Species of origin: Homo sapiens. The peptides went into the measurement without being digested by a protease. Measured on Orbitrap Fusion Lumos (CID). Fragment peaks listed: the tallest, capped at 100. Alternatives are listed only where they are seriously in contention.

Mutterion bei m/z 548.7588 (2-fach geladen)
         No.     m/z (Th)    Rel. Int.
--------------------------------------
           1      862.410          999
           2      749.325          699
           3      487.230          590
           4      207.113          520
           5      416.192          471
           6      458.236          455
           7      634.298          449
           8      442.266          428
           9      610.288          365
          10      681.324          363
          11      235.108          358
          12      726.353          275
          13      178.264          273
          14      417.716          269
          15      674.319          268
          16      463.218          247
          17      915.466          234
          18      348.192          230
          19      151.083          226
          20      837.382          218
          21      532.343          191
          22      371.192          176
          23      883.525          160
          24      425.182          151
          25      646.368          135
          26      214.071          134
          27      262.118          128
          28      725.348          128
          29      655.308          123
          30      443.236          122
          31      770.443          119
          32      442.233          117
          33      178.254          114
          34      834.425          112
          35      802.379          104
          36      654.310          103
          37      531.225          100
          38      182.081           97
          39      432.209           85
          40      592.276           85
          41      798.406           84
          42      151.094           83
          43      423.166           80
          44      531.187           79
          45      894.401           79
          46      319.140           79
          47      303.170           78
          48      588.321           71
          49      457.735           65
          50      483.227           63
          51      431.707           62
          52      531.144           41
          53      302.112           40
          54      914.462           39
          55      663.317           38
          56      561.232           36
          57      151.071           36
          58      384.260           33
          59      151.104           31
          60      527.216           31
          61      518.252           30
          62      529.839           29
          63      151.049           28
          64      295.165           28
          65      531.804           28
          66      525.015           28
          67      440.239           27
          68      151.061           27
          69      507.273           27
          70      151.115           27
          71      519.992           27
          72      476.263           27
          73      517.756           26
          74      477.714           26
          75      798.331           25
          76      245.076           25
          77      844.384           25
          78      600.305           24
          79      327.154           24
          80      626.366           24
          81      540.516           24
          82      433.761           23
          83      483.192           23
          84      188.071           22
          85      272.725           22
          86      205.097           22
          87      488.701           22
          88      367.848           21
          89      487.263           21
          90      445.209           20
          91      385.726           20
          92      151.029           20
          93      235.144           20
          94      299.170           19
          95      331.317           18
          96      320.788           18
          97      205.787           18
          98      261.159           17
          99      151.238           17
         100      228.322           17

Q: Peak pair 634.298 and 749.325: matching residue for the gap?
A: The gap comes to 115.027. The residue that fits is aspartate (D), residue mass 115.027.

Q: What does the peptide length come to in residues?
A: Residue count: 9.

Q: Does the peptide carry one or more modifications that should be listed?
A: No.

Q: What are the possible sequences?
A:
1. SFLDFAPHY (high, 99%)

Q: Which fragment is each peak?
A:
182.081 → y(1)
207.113 → a(2)
235.108 → b(2)
261.159 → int FL
319.140 → y(2)
348.192 → b(3)
416.192 → y(3)
431.707 → y(7)^2+
445.209 → b(4)-18
463.218 → b(4)
487.230 → y(4)
592.276 → b(5)-18
610.288 → b(5)
634.298 → y(5)
663.317 → b(6)-18
681.324 → b(6)
749.325 → y(6)
862.410 → y(7)
Apparently also in the isolation window: QEIPGEFIY/2 at m/z 548.27, with y(2) 295.165, b(3) 371.192, y(3) 442.233, b(6) 654.310, y(6) 725.348, b(8) 914.462